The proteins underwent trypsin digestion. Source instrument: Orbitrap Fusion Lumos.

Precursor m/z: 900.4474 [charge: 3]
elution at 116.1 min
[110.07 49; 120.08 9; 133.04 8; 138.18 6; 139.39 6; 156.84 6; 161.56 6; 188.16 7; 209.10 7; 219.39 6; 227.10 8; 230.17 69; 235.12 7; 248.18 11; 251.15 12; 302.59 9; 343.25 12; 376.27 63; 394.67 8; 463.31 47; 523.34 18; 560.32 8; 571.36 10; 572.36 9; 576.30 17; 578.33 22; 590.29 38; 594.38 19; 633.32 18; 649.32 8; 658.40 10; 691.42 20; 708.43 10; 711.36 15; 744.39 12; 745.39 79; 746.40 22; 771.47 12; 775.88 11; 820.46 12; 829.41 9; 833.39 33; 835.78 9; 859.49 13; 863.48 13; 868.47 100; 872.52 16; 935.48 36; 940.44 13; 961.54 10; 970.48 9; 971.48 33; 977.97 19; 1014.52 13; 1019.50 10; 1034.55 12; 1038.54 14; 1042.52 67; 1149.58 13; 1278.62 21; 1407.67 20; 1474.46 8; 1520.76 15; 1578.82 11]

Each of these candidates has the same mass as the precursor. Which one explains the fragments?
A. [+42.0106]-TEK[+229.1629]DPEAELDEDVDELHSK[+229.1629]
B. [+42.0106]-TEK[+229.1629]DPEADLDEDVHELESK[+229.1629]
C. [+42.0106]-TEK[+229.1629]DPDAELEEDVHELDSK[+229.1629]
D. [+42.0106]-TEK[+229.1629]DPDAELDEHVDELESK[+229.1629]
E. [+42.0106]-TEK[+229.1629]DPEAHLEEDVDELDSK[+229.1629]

Result: E, [+42.0106]-TEK[+229.1629]DPEAHLEEDVDELDSK[+229.1629]. Series b and y, matched ions: 8 for A, 8 for B, 9 for C, 5 for D and 21 for E.

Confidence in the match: confident
Marked peaks: [(376.27, "y1"), (463.31, "y2"), (578.33, "y3"), (691.42, "y4"), (820.46, "y5"), (935.48, "y6"), (1034.55, "y7"), (1149.58, "y8"), (1278.62, "y9"), (1407.67, "y10"), (1520.76, "y11"), (829.41, "y12^2"), (977.97, "y15^2"), (745.39, "b4"), (971.48, "b6"), (1042.52, "b7"), (590.29, "b8^2"), (711.36, "b10^2"), (775.88, "b11^2"), (833.39, "b12^2"), (940.44, "b14^2"), (560.32, "y3-H2O"), (1014.52, "a7"), (209.10, "internal AH"), (227.10, "internal PE"), (251.15, "internal HL"), (110.07, "H immonium"), (230.17, "cleaved tag")]